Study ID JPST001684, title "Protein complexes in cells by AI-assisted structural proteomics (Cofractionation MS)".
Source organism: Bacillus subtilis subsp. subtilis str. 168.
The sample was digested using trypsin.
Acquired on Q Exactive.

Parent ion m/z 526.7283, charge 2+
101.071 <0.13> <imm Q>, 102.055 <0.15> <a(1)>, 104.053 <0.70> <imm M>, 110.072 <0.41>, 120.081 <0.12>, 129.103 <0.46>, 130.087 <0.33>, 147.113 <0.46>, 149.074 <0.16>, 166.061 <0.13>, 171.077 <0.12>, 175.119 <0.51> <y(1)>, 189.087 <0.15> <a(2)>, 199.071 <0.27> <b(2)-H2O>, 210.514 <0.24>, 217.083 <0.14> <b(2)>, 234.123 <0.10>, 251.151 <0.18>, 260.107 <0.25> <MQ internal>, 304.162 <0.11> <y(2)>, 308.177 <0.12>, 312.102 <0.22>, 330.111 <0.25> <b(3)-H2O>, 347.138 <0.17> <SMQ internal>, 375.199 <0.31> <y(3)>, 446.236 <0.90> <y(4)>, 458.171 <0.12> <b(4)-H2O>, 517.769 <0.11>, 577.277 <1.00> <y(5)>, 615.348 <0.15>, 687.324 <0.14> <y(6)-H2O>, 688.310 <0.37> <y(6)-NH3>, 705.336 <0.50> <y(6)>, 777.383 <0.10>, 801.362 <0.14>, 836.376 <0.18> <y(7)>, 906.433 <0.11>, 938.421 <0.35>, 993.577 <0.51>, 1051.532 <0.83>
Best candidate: ESMQMAAER, 99%
Mods: none
Calculated monoisotopic mass: 1051.4427 Da
Precursor mass error: -0.6 ppm
Share of listed intensity explained: 54%
Bonds covered: 7 of 8
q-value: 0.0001
Species: Bacillus subtilis
Precursor neutral mass: 1051.442 Da